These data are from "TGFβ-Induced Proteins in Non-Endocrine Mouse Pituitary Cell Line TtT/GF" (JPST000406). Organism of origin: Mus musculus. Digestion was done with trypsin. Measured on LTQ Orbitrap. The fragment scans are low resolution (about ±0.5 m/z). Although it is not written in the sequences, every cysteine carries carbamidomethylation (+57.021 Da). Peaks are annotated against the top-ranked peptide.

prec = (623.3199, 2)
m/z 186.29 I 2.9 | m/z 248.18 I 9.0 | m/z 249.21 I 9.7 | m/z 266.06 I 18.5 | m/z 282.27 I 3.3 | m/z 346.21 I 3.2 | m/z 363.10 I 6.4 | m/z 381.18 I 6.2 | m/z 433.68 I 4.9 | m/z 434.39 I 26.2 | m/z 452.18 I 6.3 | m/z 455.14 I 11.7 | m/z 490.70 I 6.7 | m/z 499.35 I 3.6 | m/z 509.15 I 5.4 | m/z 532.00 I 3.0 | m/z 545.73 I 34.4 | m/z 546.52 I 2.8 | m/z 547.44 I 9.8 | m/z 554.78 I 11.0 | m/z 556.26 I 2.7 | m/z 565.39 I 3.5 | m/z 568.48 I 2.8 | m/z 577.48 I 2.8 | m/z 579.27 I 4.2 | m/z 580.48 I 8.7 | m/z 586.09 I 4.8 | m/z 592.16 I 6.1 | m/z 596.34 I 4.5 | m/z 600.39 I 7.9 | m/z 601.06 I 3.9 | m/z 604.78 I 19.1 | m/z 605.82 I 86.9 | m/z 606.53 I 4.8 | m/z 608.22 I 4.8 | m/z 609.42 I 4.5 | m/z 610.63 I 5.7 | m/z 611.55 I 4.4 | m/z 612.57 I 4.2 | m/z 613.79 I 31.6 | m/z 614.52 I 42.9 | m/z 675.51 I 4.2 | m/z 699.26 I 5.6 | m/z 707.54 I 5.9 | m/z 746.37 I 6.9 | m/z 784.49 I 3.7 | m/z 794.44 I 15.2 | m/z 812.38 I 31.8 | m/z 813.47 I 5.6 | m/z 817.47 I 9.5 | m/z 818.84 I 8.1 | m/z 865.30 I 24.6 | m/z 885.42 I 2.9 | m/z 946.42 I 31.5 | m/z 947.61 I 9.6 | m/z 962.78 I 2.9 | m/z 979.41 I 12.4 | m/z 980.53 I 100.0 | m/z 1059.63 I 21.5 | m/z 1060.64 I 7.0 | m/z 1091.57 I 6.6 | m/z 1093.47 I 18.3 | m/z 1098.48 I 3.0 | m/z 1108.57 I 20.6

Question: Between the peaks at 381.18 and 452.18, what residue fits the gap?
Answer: gap=71.00; residue=alanine (A); residue mass=71.04

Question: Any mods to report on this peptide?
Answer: Yes, the peptide carries a heavy SILAC label on K11.

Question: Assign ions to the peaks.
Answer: 248.18 = b(2)-H2O or y(2)-H2O | 249.21 = b(2)-NH3 or y(2)-NH3 | 266.06 = b(2) or y(2) | 363.10 = b(3)-H2O | 381.18 = b(3) | 434.39 = y(4) | 452.18 = b(4) | 455.14 = b(8)^2+ | 547.44 = y(5) | 554.78 = y(10)^2+ | 614.52 = parent-H2O^2+ | 699.26 = b(6) | 707.54 = y(6) | 794.44 = y(7) | 812.38 = b(7) | 813.47 = b(7) iso1 | 865.30 = y(8) | 980.53 = y(9) | 1091.57 = y(10)-NH3 | 1093.47 = b(10) | 1108.57 = y(10)

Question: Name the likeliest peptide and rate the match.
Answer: HQDASCLPALK[+6.0201] [secure]

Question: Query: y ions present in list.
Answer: y4, y5, y6, y7, y8, y9 and y10.

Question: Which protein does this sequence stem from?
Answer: Presequence protease, mitochondrial (Pitrm1, Q8K411), residues 551 to 561.